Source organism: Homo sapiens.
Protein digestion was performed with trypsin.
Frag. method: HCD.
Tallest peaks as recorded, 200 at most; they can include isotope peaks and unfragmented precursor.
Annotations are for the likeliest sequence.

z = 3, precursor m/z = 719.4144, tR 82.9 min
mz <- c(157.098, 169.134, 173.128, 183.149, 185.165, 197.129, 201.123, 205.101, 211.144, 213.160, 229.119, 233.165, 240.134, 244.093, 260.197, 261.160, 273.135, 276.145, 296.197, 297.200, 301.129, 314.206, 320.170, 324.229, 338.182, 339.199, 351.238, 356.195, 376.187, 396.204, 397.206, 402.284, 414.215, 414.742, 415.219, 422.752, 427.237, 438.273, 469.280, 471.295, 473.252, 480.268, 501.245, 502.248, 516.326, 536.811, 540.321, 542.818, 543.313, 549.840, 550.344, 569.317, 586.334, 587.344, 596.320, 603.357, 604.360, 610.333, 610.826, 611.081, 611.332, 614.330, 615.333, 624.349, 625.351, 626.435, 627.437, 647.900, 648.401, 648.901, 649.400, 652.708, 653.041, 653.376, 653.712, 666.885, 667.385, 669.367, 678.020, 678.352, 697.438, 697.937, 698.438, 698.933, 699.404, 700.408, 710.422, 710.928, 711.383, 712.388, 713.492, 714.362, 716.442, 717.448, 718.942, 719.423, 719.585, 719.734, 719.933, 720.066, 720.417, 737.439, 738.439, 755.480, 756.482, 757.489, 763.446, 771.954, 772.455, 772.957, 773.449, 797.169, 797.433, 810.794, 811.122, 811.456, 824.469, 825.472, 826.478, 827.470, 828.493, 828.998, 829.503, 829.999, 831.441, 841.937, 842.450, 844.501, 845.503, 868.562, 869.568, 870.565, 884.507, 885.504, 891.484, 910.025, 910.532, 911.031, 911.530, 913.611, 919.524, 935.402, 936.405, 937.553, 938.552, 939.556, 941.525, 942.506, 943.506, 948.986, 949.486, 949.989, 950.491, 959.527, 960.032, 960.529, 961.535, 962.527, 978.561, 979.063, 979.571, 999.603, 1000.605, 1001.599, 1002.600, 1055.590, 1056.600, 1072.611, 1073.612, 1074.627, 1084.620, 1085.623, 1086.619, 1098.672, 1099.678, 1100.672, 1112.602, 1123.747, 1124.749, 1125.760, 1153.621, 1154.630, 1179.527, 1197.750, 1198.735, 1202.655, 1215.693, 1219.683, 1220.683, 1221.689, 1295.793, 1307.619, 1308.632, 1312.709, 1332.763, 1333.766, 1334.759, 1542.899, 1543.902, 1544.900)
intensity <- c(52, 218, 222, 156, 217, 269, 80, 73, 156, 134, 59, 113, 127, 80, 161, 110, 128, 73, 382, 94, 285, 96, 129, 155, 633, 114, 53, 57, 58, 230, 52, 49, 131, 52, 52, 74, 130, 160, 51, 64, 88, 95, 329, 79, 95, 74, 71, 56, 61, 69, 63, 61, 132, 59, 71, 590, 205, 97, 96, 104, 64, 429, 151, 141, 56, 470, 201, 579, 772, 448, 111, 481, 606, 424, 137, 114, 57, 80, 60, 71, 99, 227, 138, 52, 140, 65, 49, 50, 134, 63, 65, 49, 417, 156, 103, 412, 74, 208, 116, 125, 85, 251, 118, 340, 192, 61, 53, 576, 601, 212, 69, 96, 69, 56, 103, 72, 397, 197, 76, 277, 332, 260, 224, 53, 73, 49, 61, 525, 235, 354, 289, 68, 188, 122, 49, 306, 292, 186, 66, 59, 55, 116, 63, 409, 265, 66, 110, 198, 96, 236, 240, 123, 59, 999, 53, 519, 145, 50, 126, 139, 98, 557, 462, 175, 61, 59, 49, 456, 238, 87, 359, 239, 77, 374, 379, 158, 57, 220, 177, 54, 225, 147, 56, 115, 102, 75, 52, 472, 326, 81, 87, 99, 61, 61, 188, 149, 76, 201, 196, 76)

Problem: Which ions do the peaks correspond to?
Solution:
- y3+, 402.284
- y4+, 516.326
- y5+, 603.357
- y6+, 716.442
- y7+, 844.501
- y7++, 422.752
- y8+, 959.527
- y8++, 480.268
- y9+, 1072.611
- y9++, 536.811
- y10+, 1219.683
- y11+, 1332.763
- y11++, 666.885
- y13+, 1542.899
- y13++, 771.954
- y14++, 828.493
- y15++, 910.025
- y16++, 978.561
- y16+++, 652.708
- b2+, 201.123
- b3+, 338.182
- b4+, 501.245
- b5+, 614.330
- b6+, 711.383
- b6++, 356.195
- b7+, 824.469
- b8+, 937.553
- b8++, 469.280
- b9+, 1084.620
- b9++, 542.818
- y5-NH3+, 586.334
- y7-NH3+, 827.470
- y8-H2O+, 941.525
- y8-NH3+, 942.506
- y9-NH3+, 1055.590
- y10-NH3+, 1202.655
- y13-NH3++, 763.446
- b3-H2O+, 320.170
- b5-H2O+, 596.320
- a2+, 173.128
- a4+, 473.252
- int(LP-CO), 183.149
- int(LP), 211.144
- int(ID), 229.119
- int(LF-CO), 233.165
- int(DQ), 244.093
- int(LF), 261.160
- int(HY-CO), 273.135
- int(HY), 301.129
- int(LPI), 324.229
- int(FID), 376.187
- int(HYL), 414.215
- int(PILF), 471.295
- int(PILFID), 699.404
- int(HYL) isotope, 415.219
- b4+ isotope, 502.248
- y5+ isotope, 604.360
- b5+ isotope, 615.333
- y16+++ isotope, 653.041
- y16+++ 2nd isotope, 653.376
- y16+++ 3rd isotope, 653.712
- y11++ isotope, 667.385
- int(PILFID) isotope, 700.408
- b6+ isotope, 712.388
- y6+ isotope, 717.448
- y13++ isotope, 772.455
- y13++ 2nd isotope, 772.957
- b7+ isotope, 825.472
- b7+ 2nd isotope, 826.478
- y14++ isotope, 828.998
- y14++ 2nd isotope, 829.503
- y14++ 3rd isotope, 829.999
- y7+ isotope, 845.503
- y15++ isotope, 910.532
- y15++ 2nd isotope, 911.031
- y15++ 3rd isotope, 911.530
- b8+ isotope, 938.552
- b8+ 2nd isotope, 939.556
- y8-NH3+ isotope, 943.506
- y8+ isotope, 960.529
- y8+ 2nd isotope, 961.535
- y16++ isotope, 979.063
- y16++ 2nd isotope, 979.571
- y9-NH3+ isotope, 1056.600
- y9+ isotope, 1073.612
- b9+ isotope, 1085.623
- b9+ 2nd isotope, 1086.619
- y10+ isotope, 1220.683
- y10+ 2nd isotope, 1221.689
- y11+ isotope, 1333.766
- y11+ 2nd isotope, 1334.759
- y13+ isotope, 1543.902
- y13+ 2nd isotope, 1544.900

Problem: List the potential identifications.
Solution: TVHYLPILFIDQLSNRVK (firm)